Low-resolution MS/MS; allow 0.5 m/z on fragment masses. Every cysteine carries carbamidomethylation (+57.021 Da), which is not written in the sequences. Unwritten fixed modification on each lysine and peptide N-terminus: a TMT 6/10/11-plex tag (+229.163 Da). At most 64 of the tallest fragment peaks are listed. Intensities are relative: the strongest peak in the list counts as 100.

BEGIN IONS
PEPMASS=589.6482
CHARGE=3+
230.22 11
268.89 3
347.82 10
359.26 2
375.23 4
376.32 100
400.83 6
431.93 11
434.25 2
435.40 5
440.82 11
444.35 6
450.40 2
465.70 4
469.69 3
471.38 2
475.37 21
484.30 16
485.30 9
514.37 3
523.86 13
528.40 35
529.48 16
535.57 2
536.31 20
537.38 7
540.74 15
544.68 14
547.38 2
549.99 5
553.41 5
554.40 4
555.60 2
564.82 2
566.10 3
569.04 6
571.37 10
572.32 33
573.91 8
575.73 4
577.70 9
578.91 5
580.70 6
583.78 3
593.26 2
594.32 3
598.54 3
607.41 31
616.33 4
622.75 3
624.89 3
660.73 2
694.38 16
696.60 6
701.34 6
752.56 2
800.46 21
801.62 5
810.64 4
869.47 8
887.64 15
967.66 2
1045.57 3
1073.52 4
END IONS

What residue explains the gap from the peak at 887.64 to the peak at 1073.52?
It works out to 185.88, which fits tryptophan (W) (residue mass 186.08).

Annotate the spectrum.
y1: 376.32
y2: 536.31
y3: 593.26
y4: 694.38
y4++: 347.82
y5++: 440.82
y6++: 484.30
b4: 701.34
b5: 800.46
b5++: 400.83
b6: 887.64
b6++: 444.35
b7: 1073.52
b9++: 616.33
y1-NH3: 359.26
y5-H2O++: 431.93
y6-H2O++: 475.37
b6-H2O: 869.47
b7-H2O++: 528.40
b9-H2O++: 607.41
b5 M+1: 801.62

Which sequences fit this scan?
GWDLVSWTGCK
Match confidence: confident